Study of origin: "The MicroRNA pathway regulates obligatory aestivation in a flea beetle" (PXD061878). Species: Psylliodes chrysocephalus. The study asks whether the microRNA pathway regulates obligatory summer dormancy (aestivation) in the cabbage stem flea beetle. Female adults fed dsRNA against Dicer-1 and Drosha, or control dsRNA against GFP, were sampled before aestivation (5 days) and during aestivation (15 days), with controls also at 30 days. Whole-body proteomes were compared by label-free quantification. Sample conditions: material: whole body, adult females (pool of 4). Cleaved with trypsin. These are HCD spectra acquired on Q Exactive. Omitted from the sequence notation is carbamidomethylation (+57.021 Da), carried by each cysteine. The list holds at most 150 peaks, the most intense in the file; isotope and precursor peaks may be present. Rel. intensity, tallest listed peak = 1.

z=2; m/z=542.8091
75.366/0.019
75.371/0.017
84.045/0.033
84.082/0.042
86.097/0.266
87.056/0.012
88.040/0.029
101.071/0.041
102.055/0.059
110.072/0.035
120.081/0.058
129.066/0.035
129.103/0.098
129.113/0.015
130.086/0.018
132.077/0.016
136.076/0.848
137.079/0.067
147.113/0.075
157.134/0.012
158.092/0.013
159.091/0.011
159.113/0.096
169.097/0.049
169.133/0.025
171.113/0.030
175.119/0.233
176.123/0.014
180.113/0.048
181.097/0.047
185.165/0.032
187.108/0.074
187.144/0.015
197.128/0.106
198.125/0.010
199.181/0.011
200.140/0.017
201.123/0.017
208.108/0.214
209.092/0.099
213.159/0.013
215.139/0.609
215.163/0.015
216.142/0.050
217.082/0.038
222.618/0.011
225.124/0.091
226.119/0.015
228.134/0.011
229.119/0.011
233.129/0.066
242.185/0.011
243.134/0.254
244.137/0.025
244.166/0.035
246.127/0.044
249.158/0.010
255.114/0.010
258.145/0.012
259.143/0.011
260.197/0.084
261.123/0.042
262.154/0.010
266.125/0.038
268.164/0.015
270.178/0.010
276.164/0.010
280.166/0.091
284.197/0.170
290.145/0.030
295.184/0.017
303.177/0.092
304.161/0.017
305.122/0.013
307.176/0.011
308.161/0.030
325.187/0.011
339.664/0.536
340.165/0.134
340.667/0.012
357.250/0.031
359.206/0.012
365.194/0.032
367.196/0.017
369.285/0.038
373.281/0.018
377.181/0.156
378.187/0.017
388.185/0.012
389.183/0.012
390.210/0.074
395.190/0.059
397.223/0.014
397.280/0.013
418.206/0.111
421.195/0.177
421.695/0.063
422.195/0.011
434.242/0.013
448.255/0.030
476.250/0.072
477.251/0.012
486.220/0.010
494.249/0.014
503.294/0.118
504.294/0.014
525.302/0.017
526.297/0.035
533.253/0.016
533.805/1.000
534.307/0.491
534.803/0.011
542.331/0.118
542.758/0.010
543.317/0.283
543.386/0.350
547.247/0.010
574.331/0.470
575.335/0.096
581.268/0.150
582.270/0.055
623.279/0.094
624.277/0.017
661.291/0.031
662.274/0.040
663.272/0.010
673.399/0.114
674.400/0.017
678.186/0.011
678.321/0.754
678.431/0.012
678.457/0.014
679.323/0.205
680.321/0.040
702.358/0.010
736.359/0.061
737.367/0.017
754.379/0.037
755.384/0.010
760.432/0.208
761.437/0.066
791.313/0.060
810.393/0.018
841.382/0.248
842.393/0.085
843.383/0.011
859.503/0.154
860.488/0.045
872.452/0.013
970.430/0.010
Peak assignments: y1 +R (175.12), y2 +T (276.16), y3 +N (390.21), y4 +I (503.29), y5 +A (574.33), y6 +V (673.40), y7 +S (760.43), y8 +V (859.50), b2 +QP (226.12), b3 +V (325.19), y1-NH3 (158.09), y2-NH3 (259.14), b2-H2O (208.11), b2-NH3 (209.09), b3-H2O (307.18), b3-NH3 (308.16), b4-NH3 (395.19), a1 (101.07), a2 (198.13), p-H2O++ (533.81), int(SVA) (258.15), int(VAI) (284.20), Imm-Q-NH3 (84.05), Imm-L/I (86.10), Imm-N (87.06), Imm-R (129.11), y1 13C (176.12), y4 13C (504.29), p-H2O++ 13C (534.31), y5 13C (575.34), y6 13C (674.40), y7 13C (761.44)
Sequence: QPVSVAINTR - secure
PTMs: none | Chemical formula: C46H81N15O15 | Theoretical neutral mass: 1083.6037 Da | Mass error: -0.0 ppm | Share of listed intensity explained: 33% | Cleavages seen: 8 of 9 | Neutral mass: 1083.604 Da | Residues the ladder does not order: Q1-P2